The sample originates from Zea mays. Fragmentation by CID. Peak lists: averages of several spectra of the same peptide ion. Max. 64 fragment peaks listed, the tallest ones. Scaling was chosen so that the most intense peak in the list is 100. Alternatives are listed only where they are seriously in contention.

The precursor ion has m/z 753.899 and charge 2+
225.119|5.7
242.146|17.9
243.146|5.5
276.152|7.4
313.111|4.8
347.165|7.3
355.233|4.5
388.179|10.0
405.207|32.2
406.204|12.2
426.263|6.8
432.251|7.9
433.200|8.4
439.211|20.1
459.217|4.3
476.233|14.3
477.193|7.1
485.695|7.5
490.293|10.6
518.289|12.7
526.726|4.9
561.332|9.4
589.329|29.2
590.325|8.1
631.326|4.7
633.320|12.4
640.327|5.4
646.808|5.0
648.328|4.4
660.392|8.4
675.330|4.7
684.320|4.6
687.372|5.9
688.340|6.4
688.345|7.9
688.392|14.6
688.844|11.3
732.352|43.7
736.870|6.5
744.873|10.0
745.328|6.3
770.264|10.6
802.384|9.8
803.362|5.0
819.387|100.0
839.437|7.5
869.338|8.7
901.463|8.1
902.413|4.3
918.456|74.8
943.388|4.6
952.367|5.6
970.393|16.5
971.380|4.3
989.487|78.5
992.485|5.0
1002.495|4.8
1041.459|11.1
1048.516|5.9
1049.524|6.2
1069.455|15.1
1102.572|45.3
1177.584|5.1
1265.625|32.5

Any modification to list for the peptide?
Negative.

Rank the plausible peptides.
LQYLAVSGNELSGR
Match confidence: near certain, 99%
Not ruled out: none

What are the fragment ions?
225.119 [b2-NH3] | 242.146 [b2] | 243.146 [b2 13C] | 388.179 [b3-NH3] | 405.207 [b3] | 406.204 [b3 13C] | 432.251 [y4] | 490.293 [a4] | 518.289 [b4] | 561.332 [a5] | 589.329 [b5] | 590.325 [b5 13C] | 633.320 [y12(2+)] | 660.392 [a6] | 675.330 [y6] | 688.345 [y13-H2O(2+)] | 688.392 [b6] | 688.844 [y13-NH3(2+)] | 732.352 [y7] | 744.873 [precursor-H2O(2+)] | 819.387 [y8] | 918.456 [y9] | 989.487 [y10] | 1102.572 [y11] | 1265.625 [y12]

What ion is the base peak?
m/z 819.387, ion y8, the last 8 residues (SGNELSGR), charge 1+.

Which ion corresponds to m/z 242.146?
At m/z 242.146: b2, corresponding to the first 2 residues (LQ), charge 1+.

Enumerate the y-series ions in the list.
y4, y6, y7, y8, y9, y10, y11 and y12.

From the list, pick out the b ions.
b2, b3, b4, b5 and b6.